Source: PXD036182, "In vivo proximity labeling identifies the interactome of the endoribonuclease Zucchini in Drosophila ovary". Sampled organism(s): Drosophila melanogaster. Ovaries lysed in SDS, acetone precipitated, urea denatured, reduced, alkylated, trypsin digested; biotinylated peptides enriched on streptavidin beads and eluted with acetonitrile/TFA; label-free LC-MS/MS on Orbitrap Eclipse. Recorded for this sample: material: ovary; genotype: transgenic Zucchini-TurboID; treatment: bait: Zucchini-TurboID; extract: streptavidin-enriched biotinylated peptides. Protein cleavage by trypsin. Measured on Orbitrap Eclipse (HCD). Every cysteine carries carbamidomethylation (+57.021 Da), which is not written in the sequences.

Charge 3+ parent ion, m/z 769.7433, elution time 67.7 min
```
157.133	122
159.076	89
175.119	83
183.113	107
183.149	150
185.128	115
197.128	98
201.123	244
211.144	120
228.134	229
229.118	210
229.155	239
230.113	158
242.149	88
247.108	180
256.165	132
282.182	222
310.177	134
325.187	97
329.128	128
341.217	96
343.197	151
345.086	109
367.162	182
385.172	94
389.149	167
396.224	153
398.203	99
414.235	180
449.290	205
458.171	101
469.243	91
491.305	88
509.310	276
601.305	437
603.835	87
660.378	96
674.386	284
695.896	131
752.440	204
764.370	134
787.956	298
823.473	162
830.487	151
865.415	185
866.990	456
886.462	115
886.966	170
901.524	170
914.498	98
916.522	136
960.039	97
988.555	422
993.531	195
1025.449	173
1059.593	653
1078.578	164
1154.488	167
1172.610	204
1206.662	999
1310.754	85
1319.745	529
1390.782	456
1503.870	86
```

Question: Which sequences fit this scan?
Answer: LDCSVSAALAIFASARPPGIYK (confident, 99%)

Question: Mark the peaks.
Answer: 1206.662 is y(11); 1059.593 is y(10); 1319.745 is y(12); 866.990 is y(17)^2+; 1390.782 is y(13); 988.555 is y(9); 787.956 is y(15)^2+; 674.386 is y(6); 201.123 is a(2); 229.118 is b(2); 752.440 is y(14)^2+; 901.524 is y(8); 389.149 is b(3); 823.473 is y(16)^2+; 230.113 is SAA internal; 830.487 is y(7); 343.197 is SAAL internal; 916.522 is y(18)^2+; 310.177 is y(2); 256.165 is AAL internal; 695.896 is y(13)^2+; 157.133 is AL-CO internal; 185.128 is AL internal; 458.171 is b(4)-H2O; 960.039 is y(19)^2+; 660.378 is y(12)^2+; 159.076 is SA internal; 603.835 is y(11)^2+; 1503.870 is y(14)
Probably mixed in: STGAALSIAVGLLECTYPNTGGR (3+), giving 175.119 is y(1); 601.305 is y(6); 764.370 is y(7); 865.415 is y(8); 1025.449 is y(9); 1154.488 is y(10)